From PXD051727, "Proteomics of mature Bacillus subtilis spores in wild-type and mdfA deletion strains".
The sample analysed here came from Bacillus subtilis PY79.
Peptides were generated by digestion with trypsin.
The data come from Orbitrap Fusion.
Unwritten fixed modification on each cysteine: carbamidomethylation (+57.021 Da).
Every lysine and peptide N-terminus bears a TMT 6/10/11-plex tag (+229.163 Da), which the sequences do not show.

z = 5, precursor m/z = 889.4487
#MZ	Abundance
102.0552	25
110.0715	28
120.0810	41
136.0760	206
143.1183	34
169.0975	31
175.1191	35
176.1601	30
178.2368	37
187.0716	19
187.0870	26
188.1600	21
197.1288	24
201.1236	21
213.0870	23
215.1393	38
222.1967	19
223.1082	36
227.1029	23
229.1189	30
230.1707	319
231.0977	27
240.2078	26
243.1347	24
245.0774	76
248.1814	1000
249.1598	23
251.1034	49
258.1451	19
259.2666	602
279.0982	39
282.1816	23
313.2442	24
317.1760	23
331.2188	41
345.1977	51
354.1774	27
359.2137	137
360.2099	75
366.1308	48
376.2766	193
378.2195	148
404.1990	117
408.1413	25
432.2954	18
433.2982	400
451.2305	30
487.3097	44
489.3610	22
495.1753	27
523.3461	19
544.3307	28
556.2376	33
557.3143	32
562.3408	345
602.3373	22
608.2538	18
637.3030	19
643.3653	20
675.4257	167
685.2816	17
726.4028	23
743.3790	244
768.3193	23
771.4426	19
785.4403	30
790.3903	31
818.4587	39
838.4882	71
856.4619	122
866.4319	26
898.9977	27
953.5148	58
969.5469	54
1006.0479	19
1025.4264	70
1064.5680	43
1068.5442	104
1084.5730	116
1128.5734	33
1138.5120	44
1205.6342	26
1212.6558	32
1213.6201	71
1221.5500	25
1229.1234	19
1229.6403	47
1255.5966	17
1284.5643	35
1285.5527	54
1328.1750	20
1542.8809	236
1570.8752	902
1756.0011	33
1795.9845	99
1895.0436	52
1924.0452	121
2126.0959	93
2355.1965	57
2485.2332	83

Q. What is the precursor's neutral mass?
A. Neutral mass: 4442.207 Da; formula: (m/z − 1.00728) × 5.

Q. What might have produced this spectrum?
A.
1. EPTADLLDEKPQQSDETELGISYDEIDDYLEGK	99%

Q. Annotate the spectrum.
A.
- 376.2766: y1 +K
- 433.2982: y2 +G
- 562.3408: y3 +E
- 675.4257: y4 +L
- 838.4882: y5 +Y
- 953.5148: y6 +D
- 1068.5442: y7 +D
- 359.2137: b1 +E
- 557.3143: b3 +PT
- 743.3790: b5 +AD
- 856.4619: b6 +L
- 969.5469: b7 +L
- 1084.5730: b8 +D
- 1213.6201: b9 +E
- 1570.8752: b10 +K
- 1795.9845: b12 +PQ
- 1924.0452: b13 +Q
- 1006.0479: b14^2 +S
- 2126.0959: b15 +D
- 2485.2332: b18 +ETE
- 1328.1750: b20^2 +LG
- 544.3307: y3-H2O
- 331.2188: a1
- 1542.8809: a10
- 187.0716: int(AD)
- 201.1236: int(IS)
- 213.0870: int(ET-H2O)
- 215.1393: int(EL-CO)
- 223.1082: int(SY-CO)
- 229.1189: int(DL)
- 231.0977: int(ET)
- 243.1347: int(EL)
- 245.0774: int(DE)
- 251.1034: int(SY)
- 258.1451: int(GIS)
- 279.0982: int(YD)
- 354.1774: int(PQQ)
- 366.1308: int(SYD)
- 408.1413: int(YDE)
- 487.3097: int(EK)
- 495.1753: int(SYDE)
- 556.2376: int(PQQSD)
- 602.3373: int(DEK)
- 685.2816: int(PQQSDE)
- 102.0552: Imm-E
- 136.0760: Imm-Y
- 230.1707: tag ion

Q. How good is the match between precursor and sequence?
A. The calculated m/z is 889.4472, so the error is +1.7 ppm.

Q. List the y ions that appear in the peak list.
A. y1, y2, y3, y4, y5, y6 and y7.

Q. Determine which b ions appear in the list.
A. b1, b3, b5, b6, b7, b8, b9, b10, b12, b13, b14, b15, b18 and b20.

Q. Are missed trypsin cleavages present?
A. No site was missed.